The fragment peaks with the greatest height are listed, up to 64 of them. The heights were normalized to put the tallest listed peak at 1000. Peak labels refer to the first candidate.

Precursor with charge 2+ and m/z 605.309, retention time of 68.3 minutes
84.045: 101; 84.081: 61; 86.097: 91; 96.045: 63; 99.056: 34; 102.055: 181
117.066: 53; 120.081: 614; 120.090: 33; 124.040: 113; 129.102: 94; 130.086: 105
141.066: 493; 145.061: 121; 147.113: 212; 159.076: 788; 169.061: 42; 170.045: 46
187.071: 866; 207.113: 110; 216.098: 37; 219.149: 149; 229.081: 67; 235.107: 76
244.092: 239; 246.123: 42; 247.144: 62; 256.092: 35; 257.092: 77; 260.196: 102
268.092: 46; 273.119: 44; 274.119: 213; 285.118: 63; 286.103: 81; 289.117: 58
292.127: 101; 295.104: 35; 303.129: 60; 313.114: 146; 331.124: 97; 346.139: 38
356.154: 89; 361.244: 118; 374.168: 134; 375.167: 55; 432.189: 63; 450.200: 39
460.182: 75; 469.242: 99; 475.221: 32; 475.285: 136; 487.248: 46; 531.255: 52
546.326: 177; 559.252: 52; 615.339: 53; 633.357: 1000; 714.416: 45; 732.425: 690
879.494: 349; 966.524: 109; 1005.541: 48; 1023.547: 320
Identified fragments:
y1 +K: 147.113
y2 +I: 260.196
y3 +T: 361.244
y4 +N: 475.285
y5 +A: 546.326
y6 +S: 633.357
y7 +V: 732.425
y8 +F: 879.494
y9 +S: 966.524
y10 +G: 1023.547
b2 +GE: 187.071
b3 +G: 244.092
b4 +S: 331.124
y1-H2O: 129.102
y1-NH3: 130.086
y7-H2O: 714.416
y10-H2O: 1005.541
b2-H2O: 169.061
b4-H2O: 313.114
b5-H2O: 460.182
b6-H2O: 559.252
a2: 159.076
a3: 216.098
a4: 303.129
internal-GS-CO: 117.066
internal-GS: 145.061
internal-SF-CO: 207.113
internal-FV-CO: 219.149
internal-SF: 235.107
internal-FV: 247.144
internal-SAN: 273.119
internal-GSF-H2O: 274.119
internal-GSF: 292.127
internal-SANT: 374.168
Imm-E-H2O: 84.045
Imm-K-NH3: 84.081
Imm-L/I: 86.097
Imm-E: 102.055
Imm-F: 120.081
Suggested sequence: GEGSFVSANTIK
Assignment confidence: secure
Competing matches: -
Chemical formula: C52H84N14O19; Monoisotopic mass: 1208.6037 Da; Share of listed intensity explained: 81%; Bond coverage: 10 of 11; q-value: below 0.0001; Protein match: Dihydrolipoyl dehydrogenase (LtaPh_3235200, A0A640KRD1); Residues the ladder does not order: G1-E2

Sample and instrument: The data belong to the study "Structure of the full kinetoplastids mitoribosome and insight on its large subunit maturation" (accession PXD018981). The study's record names Leishmania tarentolae and Trypanosoma cruzi cruzi. The digestion used trypsin. Instrument of acquisition: Q Exactive.